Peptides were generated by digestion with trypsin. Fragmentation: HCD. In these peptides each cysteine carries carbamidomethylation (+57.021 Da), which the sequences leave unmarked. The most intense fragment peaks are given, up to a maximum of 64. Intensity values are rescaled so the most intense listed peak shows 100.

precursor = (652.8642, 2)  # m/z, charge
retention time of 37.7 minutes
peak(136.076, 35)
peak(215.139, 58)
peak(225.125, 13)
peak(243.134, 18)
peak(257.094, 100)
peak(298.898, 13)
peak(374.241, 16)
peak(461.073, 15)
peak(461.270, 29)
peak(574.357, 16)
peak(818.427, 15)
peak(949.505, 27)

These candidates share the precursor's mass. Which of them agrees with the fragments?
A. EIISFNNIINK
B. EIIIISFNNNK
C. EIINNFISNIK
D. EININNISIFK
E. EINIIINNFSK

C, sequence EIINNFISNIK. Ion matches (b and y): 3 for A, 2 for B, 5 for C, 1 for D and 1 for E.

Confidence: confident, 99%
Peak annotations:
ion	m/z
a2	215.139
b2-H2O	225.125
b2	243.134
y3	374.241
y4	461.270
y5	574.357
y7-NH3	818.427
y8	949.505